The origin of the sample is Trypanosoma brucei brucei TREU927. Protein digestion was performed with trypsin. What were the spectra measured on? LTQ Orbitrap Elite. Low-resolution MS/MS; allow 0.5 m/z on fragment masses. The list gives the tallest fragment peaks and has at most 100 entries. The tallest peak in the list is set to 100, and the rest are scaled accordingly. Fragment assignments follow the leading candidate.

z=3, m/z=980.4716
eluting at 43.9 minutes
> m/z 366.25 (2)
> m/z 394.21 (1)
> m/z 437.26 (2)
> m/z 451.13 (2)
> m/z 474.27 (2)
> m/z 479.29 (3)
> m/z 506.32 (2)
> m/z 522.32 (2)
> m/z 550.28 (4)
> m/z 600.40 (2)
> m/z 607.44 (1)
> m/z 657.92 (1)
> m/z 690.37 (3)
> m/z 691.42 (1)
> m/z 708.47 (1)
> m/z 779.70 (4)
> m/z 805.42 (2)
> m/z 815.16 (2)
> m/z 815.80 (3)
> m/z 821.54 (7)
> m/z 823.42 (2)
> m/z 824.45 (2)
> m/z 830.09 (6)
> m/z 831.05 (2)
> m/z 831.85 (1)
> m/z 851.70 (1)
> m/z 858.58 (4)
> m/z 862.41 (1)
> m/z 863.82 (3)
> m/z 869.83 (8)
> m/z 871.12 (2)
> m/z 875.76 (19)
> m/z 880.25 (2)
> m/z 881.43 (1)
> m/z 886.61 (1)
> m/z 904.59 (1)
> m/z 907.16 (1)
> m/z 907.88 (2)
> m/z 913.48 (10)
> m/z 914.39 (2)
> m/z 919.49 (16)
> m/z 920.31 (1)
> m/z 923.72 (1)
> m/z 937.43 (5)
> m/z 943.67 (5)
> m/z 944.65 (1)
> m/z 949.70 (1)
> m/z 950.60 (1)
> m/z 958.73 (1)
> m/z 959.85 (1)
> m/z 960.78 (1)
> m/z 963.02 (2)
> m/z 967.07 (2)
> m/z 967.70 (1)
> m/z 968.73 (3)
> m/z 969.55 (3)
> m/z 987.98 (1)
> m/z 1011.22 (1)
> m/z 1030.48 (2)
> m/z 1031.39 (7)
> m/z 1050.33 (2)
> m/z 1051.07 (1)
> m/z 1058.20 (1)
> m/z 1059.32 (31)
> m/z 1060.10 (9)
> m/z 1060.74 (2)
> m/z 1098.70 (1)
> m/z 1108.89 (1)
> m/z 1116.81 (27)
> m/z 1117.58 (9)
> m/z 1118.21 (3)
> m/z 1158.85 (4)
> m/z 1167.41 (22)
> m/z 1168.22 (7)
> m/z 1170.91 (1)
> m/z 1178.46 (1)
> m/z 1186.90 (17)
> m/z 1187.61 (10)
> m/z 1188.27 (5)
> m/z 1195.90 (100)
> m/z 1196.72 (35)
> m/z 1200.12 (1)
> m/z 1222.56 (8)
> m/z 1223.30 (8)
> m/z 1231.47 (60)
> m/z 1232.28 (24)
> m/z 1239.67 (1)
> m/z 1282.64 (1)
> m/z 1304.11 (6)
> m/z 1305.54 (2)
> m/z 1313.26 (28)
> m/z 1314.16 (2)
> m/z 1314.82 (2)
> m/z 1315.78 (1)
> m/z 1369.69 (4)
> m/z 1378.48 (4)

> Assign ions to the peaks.
m/z 779.70: y14^2
m/z 830.09: y15^2
m/z 943.67: y17^2
m/z 1030.48: y19^2
m/z 1059.32: y20^2
m/z 1116.81: y21^2
m/z 1167.41: y22^2
m/z 1195.90: y23^2
m/z 1231.47: y24^2
m/z 875.76: y25^3
m/z 1378.48: y26^2
m/z 919.49: y26^3
m/z 479.29: b4
m/z 550.28: b5
m/z 823.42: b8
m/z 690.37: b7-18
m/z 805.42: b8-18
m/z 522.32: a5
m/z 1186.90: y23-18^2 or y23-17^2
m/z 1222.56: y24-17^2 or y24-18^2
m/z 691.42: b7-18 iso1

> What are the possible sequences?
LAMYAGTDGSSNLTGSVSEDLNRPNIEK [very strong, 99%]

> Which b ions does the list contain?
b4, b5 and b8.

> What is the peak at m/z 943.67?
The m/z 943.67 peak is y17^2, meaning the last 17 residues (NLTGSVSEDLNRPNIEK), charge 2+.

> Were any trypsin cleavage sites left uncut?
No missed cleavages.